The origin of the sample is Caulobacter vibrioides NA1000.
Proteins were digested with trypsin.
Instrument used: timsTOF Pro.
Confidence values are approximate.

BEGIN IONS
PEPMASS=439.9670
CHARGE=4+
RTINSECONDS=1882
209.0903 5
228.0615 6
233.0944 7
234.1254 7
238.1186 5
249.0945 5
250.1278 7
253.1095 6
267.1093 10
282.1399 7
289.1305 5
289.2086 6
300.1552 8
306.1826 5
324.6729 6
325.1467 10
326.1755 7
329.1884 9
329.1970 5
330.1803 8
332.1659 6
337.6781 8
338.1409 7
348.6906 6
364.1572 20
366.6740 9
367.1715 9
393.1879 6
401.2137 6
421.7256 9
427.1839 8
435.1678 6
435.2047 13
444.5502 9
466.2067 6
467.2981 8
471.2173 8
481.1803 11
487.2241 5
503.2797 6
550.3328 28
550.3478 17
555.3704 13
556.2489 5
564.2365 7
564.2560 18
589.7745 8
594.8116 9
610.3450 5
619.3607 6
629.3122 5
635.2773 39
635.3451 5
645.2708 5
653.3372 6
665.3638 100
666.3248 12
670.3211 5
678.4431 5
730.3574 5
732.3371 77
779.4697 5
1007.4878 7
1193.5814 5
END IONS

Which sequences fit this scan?
VTPEHWFKPAEEMR
Confidence in the match: very high, 99%
Next best: none in contention

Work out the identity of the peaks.
289.1305 y2-NH3 | 366.6740 y6²⁺ | 427.1839 int. PAEE | 435.2047 y3 | 471.2173 int. HWF | 487.2241 y11³⁺ | 564.2365 y4 | 635.2773 y5 | 730.3574 y11²⁺ | 732.3371 y6 | 1007.4878 y8 | 1193.5814 y9